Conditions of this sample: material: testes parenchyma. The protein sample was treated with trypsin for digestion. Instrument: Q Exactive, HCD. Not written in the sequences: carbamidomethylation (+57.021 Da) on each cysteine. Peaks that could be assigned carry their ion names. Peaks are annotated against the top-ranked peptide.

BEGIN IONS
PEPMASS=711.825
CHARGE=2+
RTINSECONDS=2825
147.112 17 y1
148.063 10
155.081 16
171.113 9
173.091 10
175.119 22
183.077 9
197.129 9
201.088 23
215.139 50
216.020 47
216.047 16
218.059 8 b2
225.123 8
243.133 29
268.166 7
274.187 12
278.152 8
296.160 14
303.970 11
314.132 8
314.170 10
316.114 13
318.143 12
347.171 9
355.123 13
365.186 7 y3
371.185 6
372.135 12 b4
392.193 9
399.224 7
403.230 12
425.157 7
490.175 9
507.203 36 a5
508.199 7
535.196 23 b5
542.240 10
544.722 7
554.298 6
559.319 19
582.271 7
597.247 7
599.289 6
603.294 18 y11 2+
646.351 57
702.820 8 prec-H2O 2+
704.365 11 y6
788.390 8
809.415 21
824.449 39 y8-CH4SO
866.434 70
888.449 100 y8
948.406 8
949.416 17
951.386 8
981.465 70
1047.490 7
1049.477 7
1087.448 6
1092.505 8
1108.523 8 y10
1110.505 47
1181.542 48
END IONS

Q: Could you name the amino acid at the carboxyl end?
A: Lysine, symbol K.

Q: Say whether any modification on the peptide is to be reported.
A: Yes, specifically oxidation on M12.

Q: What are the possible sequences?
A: CGPGYPSPLEAM(+15.99)K (99%)
Likely co-fragmented peptide: ELAEDGYSGVEVR (2+, m/z 712.34): y1 175.12, b2 243.13, y2 274.19, b3 314.17, y3 403.23, y5 559.32, y6 646.35, y7 809.42, y8 866.43, y9 981.47, y10 1110.51, y11 1181.54